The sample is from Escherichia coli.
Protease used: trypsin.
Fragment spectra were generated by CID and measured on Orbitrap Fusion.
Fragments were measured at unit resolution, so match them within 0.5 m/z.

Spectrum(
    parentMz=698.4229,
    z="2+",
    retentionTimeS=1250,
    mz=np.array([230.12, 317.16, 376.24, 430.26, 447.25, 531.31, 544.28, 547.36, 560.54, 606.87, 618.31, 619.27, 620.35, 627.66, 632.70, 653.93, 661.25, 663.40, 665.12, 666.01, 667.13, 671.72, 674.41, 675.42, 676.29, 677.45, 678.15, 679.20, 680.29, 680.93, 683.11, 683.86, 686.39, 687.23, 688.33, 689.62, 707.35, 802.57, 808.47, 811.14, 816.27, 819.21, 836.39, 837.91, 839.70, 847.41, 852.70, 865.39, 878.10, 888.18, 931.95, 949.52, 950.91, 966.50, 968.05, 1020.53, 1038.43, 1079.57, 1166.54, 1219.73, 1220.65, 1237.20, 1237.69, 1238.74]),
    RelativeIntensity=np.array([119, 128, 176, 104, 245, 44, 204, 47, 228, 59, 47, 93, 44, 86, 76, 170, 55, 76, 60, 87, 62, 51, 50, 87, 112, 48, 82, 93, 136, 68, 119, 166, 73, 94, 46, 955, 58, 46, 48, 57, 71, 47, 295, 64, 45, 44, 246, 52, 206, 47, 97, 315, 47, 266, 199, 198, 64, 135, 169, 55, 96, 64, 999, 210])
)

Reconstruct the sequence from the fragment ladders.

The precursor m/z of 698.4229 at charge 2+ translates to a neutral mass of 1394.831 Da.

y series, read from the C-terminus, starting from water plus a proton (19.018):
y1 376.24: +357.22 = K(+229.16)
y2 447.25: +71.01 = A
y3 560.54: +113.29 = L/I
y(n) 966.50: +405.96 = an unresolved gap
y(n) 1079.57: +113.07 = L/I
From the final y ion to the full peptide (MH+): 316.27 = S with the terminal +229.16

Reading from the N-terminal end, the b series starts at a proton (1.007):
b1 317.16: +316.15 = S with the terminal +229.16
b2 430.26: +113.10 = L/I
b3 544.28: +114.02 = N
b4 707.35: +163.07 = Y
b5 836.39: +129.04 = E
b6 949.52: +113.13 = L/I
b7 1020.53: +71.01 = A
Beyond the last b ion, up to the whole peptide (MH+, less water): 357.30 = K(+229.16)

Spectrum assigned to [TMT6plex]-SLNYEIAK[TMT6plex] (calc. 1394.818 Da). Telling L from I takes more than these masses.

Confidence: 99%
Fragment ions: 317.16 (b(1)); 376.24 (y(1)); 430.26 (b(2)); 447.25 (y(2)); 531.31 (y(7)-H2O^2); 544.28 (b(3)); 560.54 (y(3)); 689.62 (precursor-H2O^2); 707.35 (b(4)); 808.47 (a(5)); 836.39 (b(5)); 949.52 (b(6)); 966.50 (y(6)); 1020.53 (b(7)); 1079.57 (y(7))